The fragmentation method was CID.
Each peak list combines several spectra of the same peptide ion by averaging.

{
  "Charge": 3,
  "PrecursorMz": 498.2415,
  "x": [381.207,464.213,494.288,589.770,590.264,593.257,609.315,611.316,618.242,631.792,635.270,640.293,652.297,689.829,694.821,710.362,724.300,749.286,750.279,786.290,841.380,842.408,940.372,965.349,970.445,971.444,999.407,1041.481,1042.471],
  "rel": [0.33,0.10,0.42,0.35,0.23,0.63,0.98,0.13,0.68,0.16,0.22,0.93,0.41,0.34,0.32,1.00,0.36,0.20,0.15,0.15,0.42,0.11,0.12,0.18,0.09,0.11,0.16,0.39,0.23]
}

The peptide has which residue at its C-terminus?
K = lysine.

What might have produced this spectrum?
NVTHAEMTDLFSK
Certainty: 99%
Other contenders: none in contention

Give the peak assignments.
| m/z | ion |
|---|---|
| 381.207 | y3 |
| 494.288 | y4 |
| 609.315 | y5 |
| 710.362 | y6 |
| 970.445 | y8 |
| 1041.481 | y9 |
| 589.770 | y10(2+) |
| 640.293 | y11(2+) |
| 689.829 | y12(2+) |
| 652.297 | b6 |
| 999.407 | b9 |
| 635.270 | b6-NH3 |
| 590.264 | y10(2+) 13C |
| 971.444 | y8 13C |
| 1042.471 | y9 13C |